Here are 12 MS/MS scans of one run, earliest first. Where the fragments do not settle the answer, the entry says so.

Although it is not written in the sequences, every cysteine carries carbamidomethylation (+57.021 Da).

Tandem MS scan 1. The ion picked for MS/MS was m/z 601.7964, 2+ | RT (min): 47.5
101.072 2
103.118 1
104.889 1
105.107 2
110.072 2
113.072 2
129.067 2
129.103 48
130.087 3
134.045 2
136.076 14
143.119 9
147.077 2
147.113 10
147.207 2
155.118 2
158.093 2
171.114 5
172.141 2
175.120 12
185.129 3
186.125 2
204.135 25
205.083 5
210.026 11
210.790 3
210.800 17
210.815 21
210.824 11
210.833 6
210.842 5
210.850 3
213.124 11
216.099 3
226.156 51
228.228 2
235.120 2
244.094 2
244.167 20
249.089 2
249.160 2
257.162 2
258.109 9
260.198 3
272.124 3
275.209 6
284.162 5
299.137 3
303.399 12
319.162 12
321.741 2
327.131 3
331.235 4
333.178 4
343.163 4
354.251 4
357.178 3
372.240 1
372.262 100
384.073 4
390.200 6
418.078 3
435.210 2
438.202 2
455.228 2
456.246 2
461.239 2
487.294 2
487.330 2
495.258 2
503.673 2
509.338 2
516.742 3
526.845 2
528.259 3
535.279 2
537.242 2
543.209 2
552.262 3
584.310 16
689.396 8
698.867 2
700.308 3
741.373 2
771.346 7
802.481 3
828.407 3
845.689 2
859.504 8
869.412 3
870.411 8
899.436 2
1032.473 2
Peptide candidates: {"VAYGHENVKAD": "highly likely"}
Elemental formula: C52H79N15O18; Mass error: +4.6 ppm; Observed mass: 1201.578 Da; Order taken from the database: G4-H5, E6-N7
Peak annotations: 110.072 immonium H; 134.045 y1; 136.076 immonium Y; 143.119 a2; 171.114 b2; 205.083 y2; 333.178 y3; 435.210 y8^2; 516.742 y9^2; 528.259 b5; 535.279 b10^2; 552.262 y10^2; 771.346 b7; 869.412 y8; 870.411 b8; 1032.473 y9

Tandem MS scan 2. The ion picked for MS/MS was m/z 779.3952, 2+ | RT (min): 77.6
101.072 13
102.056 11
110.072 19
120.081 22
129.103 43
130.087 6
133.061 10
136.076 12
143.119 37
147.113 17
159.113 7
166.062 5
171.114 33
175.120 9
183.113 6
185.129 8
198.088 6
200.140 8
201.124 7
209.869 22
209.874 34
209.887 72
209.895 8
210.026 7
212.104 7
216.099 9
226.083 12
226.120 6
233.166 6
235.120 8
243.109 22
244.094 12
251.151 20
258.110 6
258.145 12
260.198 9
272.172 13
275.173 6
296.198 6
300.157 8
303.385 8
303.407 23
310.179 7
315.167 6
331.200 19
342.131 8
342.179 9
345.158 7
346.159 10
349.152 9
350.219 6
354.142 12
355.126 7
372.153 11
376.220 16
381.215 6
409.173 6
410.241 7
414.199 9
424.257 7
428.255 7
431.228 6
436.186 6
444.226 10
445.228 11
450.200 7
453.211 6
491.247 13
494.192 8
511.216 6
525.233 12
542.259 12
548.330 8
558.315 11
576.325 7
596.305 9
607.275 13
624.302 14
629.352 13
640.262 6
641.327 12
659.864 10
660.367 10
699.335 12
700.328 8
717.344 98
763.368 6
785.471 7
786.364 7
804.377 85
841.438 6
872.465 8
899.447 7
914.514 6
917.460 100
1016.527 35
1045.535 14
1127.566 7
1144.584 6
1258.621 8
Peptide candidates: {"GIENQVLSPEDTQK": "almost certain"}
Elemental formula: C65H108N18O26; Mass error: +4.9 ppm; Observed mass: 1556.776 Da; Order taken from the database: G1-I2, P9-E10
Peak annotations: 101.072 immonium Q; 102.056 immonium E; 129.103 y1-H2O; 130.087 y1-NH3; 143.119 a2; 147.113 y1; 171.114 b2; 183.113 internal-LS-H2O; 201.124 internal-LS; 216.099 internal-EN-CO; 226.083 internal-EN-H2O; 243.109 internal-NQ; 244.094 internal-EN; 258.145 y2-NH3; 275.173 y2; 300.157 b3; 342.131 internal-PED; 342.179 internal-NQV; 354.142 internal-ENQ-H2O; 372.153 internal-ENQ; 376.220 y3; 414.199 b4; 428.255 internal-QVLS; 491.247 y4; 525.233 b5-NH3; 542.259 b5; 624.302 b6-NH3; 641.327 b6; 699.335 y6-H2O; 717.344 y6; 786.364 y7-H2O; 804.377 y7; 841.438 b8; 899.447 y8-H2O; 917.460 y8; 1016.527 y9; 1127.566 y10-NH3; 1144.584 y10; 1258.621 y11

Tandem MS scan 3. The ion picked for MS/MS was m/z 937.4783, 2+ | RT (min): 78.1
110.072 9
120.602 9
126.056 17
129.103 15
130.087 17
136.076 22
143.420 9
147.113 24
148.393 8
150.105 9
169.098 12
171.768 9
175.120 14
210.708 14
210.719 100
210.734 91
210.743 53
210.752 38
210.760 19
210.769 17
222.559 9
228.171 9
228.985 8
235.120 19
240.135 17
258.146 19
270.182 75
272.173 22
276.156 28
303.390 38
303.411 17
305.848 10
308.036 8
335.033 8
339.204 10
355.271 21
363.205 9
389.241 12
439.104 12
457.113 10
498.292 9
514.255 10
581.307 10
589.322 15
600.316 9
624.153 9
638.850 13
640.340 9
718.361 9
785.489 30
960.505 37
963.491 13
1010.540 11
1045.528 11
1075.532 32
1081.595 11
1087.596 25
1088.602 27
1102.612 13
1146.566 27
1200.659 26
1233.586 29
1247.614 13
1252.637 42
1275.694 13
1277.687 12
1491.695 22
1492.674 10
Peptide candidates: {"VGLIDETAN[+0.9840]NKEEAIEK": "highly likely"}
Elemental formula: C79H132N20O32; Mass error: +5.5 ppm; Observed mass: 1872.942 Da; Order taken from the database: V1-L3, N10-K11, E13-A14
Peak annotations: 129.103 a2; 130.087 y1-NH3; 147.113 y1; 258.146 y2-H2O; 270.182 b3; 276.156 y2; 389.241 y3; 498.292 b5; 589.322 y5; 718.361 y6; 960.505 y8; 1075.532 y9; 1146.566 y10; 1247.614 y11; 1491.695 y13

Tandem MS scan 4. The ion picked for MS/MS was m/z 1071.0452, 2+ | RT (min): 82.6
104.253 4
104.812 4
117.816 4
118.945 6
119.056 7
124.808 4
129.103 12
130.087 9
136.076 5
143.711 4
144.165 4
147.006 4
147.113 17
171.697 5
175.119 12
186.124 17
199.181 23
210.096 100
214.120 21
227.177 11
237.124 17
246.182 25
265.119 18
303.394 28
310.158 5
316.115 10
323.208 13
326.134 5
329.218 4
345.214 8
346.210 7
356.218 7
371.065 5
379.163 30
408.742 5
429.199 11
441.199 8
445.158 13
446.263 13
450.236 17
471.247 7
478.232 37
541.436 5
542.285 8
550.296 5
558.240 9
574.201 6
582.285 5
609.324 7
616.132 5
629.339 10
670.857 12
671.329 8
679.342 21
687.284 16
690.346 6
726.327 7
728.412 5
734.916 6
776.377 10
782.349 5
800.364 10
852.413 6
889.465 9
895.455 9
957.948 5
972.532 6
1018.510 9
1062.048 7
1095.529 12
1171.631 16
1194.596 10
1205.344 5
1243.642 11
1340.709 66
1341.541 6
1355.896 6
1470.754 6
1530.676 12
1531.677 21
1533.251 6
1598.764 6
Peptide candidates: {"LIEDAEEPPKELSAGDAEVK isolated at M+1": "almost certain"}
Elemental formula: C92H150N22O36; Observed mass: 2140.076 Da (M+1 peak); Order taken from the database: P9-K10, S13-D16, A17-E18
Peak annotations: 129.103 y1-H2O; 130.087 y1-NH3; 147.113 y1; 199.181 a2; 227.177 b2; 246.182 y2; 316.115 internal-EDA; 323.208 internal-PPK; 356.218 b3; 429.199 internal-IEDA; 445.158 internal-EDAE; 446.263 y4; 471.247 b4; 542.285 b5; 670.857 y13^2; 671.329 b6; 776.377 y8; 782.349 b7-H2O; 800.364 b7; 889.465 y9; 1018.510 y10; 1243.642 y12; 1340.709 y13

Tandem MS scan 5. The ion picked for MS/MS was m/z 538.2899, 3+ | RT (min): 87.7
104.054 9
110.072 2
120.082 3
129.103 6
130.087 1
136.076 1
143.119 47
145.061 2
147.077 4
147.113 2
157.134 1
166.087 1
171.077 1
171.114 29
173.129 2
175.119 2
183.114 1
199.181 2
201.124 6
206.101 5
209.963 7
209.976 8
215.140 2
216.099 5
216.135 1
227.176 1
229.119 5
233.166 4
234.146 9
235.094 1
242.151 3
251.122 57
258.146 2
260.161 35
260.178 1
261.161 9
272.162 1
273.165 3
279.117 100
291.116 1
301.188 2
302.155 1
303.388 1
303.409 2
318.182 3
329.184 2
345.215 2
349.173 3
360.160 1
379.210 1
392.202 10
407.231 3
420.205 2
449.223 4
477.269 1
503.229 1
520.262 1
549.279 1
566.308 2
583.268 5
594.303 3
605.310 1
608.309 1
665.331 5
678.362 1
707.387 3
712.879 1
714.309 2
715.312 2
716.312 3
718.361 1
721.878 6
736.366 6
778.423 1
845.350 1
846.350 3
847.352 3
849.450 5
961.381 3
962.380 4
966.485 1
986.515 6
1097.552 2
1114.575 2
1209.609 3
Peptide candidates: {"GISGAIQHLAGMKDSK": "almost certain"}
Elemental formula: C68H117N21O22S; Mass error: +4.7 ppm; Observed mass: 1611.848 Da; Order taken from the database: G4-I6
Peak annotations: 104.054 immonium M; 110.072 immonium H; 129.103 y1-H2O; 130.087 y1-NH3; 143.119 a2; 147.113 y1; 166.087 y3-H2O^2; 171.114 b2; 216.099 internal-SGA; 216.135 y2-H2O; 234.146 y2; 242.151 internal-GAI; 258.146 b3; 329.184 internal-ISGA; 349.173 y3; 379.210 internal-IQH; 477.269 y4; 549.279 y10-NH3^2; 608.309 y5; 665.331 y6; 678.362 y13^2; 712.879 y14-H2O^2; 718.361 y7-H2O; 721.878 y14^2; 736.366 y7; 778.423 y15^2; 849.450 y8; 986.515 y9; 1097.552 y10-NH3; 1114.575 y10

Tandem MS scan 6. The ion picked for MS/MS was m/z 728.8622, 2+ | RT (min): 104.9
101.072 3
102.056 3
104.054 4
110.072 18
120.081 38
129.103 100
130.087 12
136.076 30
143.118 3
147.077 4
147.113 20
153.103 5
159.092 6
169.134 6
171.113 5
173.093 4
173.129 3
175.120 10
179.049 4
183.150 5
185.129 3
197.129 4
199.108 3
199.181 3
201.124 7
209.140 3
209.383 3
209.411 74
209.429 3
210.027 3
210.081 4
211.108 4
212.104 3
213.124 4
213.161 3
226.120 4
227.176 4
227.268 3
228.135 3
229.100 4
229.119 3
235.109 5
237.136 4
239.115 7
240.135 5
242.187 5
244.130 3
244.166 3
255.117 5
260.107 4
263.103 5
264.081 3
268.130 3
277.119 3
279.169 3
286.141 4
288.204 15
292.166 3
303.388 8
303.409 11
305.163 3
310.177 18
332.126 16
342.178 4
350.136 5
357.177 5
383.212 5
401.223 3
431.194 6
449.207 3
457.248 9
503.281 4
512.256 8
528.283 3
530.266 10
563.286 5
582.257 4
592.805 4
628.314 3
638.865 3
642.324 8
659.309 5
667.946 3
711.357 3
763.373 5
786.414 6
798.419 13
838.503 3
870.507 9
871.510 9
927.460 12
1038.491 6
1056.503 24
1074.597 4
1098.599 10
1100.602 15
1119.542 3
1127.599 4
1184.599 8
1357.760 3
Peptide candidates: {"[+27.9949]-MLKEEGVNAFYK": "highly likely"}
Elemental formula: C66H101N15O20S; Mass error: +2.1 ppm; Observed mass: 1455.710 Da; Order taken from the database: M1-L2, G6-V7
Peak annotations: 102.056 immonium E; 104.054 immonium M; 120.081 immonium F; 129.103 y1-H2O; 130.087 y1-NH3; 136.076 immonium Y; 147.113 y1; 255.117 b2-H2O; 268.130 internal-EGV-H2O; 286.141 internal-EGV; 292.166 y2-H2O; 310.177 y2; 342.178 internal-GVNA; 383.212 b3-H2O; 401.223 b3; 457.248 y3; 512.256 b4-H2O; 528.283 y4; 530.266 b4; 592.805 y10^2; 642.324 y5; 659.309 b5; 798.419 y7; 927.460 y8; 1038.491 y9-H2O; 1056.503 y9; 1184.599 y10

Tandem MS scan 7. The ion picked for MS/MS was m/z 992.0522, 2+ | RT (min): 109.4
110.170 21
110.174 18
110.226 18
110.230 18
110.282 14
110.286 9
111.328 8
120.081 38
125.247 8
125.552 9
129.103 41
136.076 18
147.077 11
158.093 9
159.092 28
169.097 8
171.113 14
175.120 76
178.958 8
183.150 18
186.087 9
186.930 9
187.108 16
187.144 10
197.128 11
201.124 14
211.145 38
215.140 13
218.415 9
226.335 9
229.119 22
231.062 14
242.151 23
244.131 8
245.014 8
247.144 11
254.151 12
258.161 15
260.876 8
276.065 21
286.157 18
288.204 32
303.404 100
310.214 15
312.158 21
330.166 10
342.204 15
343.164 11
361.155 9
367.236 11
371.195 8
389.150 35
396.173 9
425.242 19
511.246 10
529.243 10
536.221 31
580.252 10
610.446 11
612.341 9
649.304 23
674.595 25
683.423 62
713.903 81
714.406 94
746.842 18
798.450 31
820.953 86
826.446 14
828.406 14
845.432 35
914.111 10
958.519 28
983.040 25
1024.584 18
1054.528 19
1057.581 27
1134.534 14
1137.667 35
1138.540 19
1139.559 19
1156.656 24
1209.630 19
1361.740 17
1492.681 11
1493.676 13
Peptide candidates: {"LLDVDNRVVLPMNSQIR isolated at M+1": "almost certain"}
Elemental formula: C85H148N26O26S; Observed mass: 1982.090 Da (M+1 peak); Order taken from the database: L1-D3, V4-D5, N6-R7, P11-Q15
Peak annotations: 158.093 y1-NH3; 175.120 y1; 288.204 y2; 310.214 internal-VLP; 342.204 b3; 713.903 y12^2; 714.406 y12^2+i; 798.450 a7; 820.953 y14^2; 826.446 b7; 828.406 y7-NH3; 845.432 y7; 958.519 y8; 983.040 parent-NH3^2; 1024.584 b9; 1057.581 y9; 1137.667 b10; 1156.656 y10

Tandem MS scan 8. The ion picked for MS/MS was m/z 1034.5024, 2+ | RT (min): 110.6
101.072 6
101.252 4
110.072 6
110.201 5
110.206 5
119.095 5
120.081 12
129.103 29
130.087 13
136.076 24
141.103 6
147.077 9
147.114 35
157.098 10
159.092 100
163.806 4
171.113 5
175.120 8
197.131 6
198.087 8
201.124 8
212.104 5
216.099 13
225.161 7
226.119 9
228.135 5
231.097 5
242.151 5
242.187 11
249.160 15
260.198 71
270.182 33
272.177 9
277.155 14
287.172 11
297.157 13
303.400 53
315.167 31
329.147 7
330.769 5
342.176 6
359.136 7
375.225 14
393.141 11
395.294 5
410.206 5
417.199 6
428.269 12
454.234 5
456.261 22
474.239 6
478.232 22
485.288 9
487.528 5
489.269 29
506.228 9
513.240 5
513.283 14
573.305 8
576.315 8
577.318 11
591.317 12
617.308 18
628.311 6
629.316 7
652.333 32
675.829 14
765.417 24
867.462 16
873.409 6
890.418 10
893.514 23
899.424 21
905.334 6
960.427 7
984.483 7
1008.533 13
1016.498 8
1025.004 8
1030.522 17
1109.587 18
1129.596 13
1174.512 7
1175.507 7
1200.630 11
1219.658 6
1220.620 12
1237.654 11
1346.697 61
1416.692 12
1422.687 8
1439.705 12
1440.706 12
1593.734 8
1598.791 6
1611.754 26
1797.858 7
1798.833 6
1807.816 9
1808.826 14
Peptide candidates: {"VGIWGDSDQTDKLYNDIK isolated at M+1": "highly likely"}
Elemental formula: C91H139N23O32; Observed mass: 2066.990 Da (M+1 peak); Order taken from the database: S7-D8
Peak annotations: 101.072 immonium Q; 129.103 a2; 130.087 y1-NH3; 136.076 immonium Y; 147.114 y1; 157.098 b2; 159.092 immonium W; 171.113 internal-GI; 242.187 a3; 249.160 internal-LY-CO; 260.198 y2; 270.182 b3; 277.155 internal-LY; 359.136 internal-WGD; 375.225 y3; 393.141 internal-YND; 428.269 a4; 456.261 b4; 485.288 a5; 489.269 y4; 506.228 internal-LYND; 513.283 b5; 628.311 b6; 629.316 b6+i; 652.333 y5; 765.417 y6; 890.418 y15-H2O^2; 893.514 y7; 899.424 y15^2; 984.483 y17^2; 1008.533 y8; 1025.004 parent-H2O^2; 1109.587 y9; 1174.512 b11; 1175.507 b11+i; 1220.620 y10-NH3; 1237.654 y10; 1422.687 y12-NH3; 1439.705 y12; 1440.706 y12+i; 1593.734 y14-H2O; 1611.754 y14; 1807.816 b16; 1808.826 b16+i

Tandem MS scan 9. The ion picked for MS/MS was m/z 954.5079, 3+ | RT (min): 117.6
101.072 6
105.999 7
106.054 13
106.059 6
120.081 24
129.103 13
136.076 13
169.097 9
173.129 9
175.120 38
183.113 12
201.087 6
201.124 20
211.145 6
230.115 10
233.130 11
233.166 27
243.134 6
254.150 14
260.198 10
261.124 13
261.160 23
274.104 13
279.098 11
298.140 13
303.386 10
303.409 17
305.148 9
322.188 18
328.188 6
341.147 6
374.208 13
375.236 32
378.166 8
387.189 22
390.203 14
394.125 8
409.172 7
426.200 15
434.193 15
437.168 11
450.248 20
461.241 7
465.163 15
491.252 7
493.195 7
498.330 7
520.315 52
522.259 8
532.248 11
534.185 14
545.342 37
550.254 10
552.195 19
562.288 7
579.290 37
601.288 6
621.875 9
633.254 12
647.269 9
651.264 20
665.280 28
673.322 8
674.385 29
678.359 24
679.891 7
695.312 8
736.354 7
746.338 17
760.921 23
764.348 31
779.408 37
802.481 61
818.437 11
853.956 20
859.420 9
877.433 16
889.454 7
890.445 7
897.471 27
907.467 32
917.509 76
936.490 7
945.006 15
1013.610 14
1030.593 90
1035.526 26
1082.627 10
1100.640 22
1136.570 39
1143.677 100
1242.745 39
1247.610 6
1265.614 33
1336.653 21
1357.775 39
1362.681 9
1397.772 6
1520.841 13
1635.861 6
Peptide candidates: {"FLEATKPLLSPAEQAETQQTVEQFR": "highly likely"}
Elemental formula: C127H201N33O42; Mass error: +14.4 ppm; Observed mass: 2860.502 Da; Order taken from the database: F1-L2, K6-L9, P11-E13
Peak annotations: 101.072 immonium Q; 120.081 immonium F; 175.120 y1; 233.166 a2; 261.160 b2; 298.140 internal-PAE; 322.188 y2; 390.203 b3; 426.200 internal-PAEQ; 450.248 y3; 461.241 b4; 562.288 b5; 579.290 y4; 678.359 y5; 779.408 y6; 889.454 y7-H2O; 890.445 y7-NH3; 907.467 y7; 1013.610 b9; 1035.526 y8; 1082.627 b10-H2O; 1100.640 b10; 1136.570 y9; 1247.610 y10-H2O; 1265.614 y10; 1336.653 y11; 1397.772 b13

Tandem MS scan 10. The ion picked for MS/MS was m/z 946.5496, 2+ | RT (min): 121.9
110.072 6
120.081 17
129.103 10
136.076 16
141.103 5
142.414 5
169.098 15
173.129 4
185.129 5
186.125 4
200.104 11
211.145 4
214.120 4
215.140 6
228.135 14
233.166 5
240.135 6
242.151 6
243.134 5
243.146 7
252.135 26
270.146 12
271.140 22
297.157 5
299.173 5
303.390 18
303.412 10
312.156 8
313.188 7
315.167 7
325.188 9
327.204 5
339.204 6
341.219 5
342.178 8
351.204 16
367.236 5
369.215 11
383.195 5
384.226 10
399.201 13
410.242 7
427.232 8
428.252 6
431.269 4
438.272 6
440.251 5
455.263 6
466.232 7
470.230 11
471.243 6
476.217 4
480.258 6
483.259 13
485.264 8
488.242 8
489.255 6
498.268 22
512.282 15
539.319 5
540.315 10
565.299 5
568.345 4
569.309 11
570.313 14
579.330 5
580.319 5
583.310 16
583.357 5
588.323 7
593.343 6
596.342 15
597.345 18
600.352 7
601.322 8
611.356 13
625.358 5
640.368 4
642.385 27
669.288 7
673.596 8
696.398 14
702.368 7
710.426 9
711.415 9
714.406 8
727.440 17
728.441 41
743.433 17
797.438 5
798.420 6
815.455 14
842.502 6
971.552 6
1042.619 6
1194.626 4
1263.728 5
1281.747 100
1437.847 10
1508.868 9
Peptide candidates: {"AAGAIAGVPAASLVTPADVIK": "almost certain"}
Elemental formula: C85H146N22O26; Mass error: +3.6 ppm; Observed mass: 1891.085 Da; Order taken from the database: A1-G3, P9-A11, S12-L13, P16-K21
Peak annotations: 129.103 y1-H2O; 200.104 b3; 228.135 internal-AGV; 240.135 internal-PAA; 242.151 internal-GAI; 243.146 a4; 252.135 internal-TPA-H2O; 270.146 internal-TPA; 271.140 b4; 313.188 internal-AGAI; 325.188 internal-AGVP; 339.204 internal-VPAA; 341.219 internal-IAGV; 369.215 internal-VTPA; 383.195 internal-PADV; 384.226 b5; 440.251 internal-PAASL; 455.263 b6; 512.282 b7; 539.319 internal-PAASLV; 583.357 a8; 593.343 b8-H2O; 611.356 b8; 625.358 y6-NH3; 642.385 y6; 743.433 y7; 842.502 y8; 1042.619 y10; 1263.728 y13-H2O; 1281.747 y13; 1437.847 y15; 1508.868 y16

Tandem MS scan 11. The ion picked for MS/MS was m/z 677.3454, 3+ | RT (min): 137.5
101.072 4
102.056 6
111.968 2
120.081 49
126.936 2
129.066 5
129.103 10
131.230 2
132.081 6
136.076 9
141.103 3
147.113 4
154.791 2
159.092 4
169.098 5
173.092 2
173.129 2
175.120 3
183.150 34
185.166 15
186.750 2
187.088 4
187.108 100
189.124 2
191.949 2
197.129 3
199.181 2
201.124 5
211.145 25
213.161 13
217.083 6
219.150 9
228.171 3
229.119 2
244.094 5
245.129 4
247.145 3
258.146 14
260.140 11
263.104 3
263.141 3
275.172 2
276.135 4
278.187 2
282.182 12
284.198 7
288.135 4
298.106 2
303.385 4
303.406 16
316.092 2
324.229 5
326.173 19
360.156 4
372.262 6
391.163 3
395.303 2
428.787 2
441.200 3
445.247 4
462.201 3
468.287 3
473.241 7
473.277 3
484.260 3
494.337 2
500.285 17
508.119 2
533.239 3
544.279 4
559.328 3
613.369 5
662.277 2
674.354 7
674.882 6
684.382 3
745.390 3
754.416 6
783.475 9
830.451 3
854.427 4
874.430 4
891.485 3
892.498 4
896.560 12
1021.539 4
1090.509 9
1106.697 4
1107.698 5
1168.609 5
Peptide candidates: {"IVAFQDAETDPIDFPIAPA": "almost certain"}
Elemental formula: C94H140N20O30; Mass error: +4.9 ppm; Observed mass: 2029.014 Da; Order taken from the database: I1-V2, F4-Q5, T9-D10, P11-F14, P15-I16, P18-A19
Peak annotations: 101.072 immonium Q; 102.056 immonium E; 120.081 immonium F; 169.098 y2-H2O; 185.166 a2; 187.108 y2; 213.161 b2; 258.146 y3; 282.182 internal-PIA; 284.198 b3; 326.173 internal-DPI; 360.156 internal-DFP; 391.163 internal-FQD; 441.200 internal-DPID; 462.201 internal-AFQD; 468.287 y5; 473.241 internal-PIDF; 559.328 b5; 674.354 b6; 745.390 b7; 874.430 b8; 1090.509 b10

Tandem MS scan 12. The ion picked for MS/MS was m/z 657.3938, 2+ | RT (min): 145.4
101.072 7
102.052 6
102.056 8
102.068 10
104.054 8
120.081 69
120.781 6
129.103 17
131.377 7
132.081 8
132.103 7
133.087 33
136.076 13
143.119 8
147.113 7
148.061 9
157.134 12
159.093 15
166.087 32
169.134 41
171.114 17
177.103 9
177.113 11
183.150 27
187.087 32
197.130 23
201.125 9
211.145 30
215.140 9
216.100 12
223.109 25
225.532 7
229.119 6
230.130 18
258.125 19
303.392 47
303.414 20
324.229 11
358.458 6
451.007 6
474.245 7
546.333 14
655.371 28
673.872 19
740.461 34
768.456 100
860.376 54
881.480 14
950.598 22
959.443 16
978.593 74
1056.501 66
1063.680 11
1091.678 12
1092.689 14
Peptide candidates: {"RALWGALPLLGF": "more likely than not"}
Observed mass: 1312.773 Da
Peak annotations: 120.081 immonium F; 159.093 immonium W; 166.087 y1; 223.109 y2; 324.229 internal-LPL; 546.333 y5; 655.371 b6; 740.461 a7; 768.456 b7; 950.598 a9; 978.593 b9; 1063.680 a10; 1091.678 b10; 1092.689 b10+i

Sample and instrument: Species: Drosophila melanogaster. Digestion was done with trypsin. MS/MS fragmentation: HCD.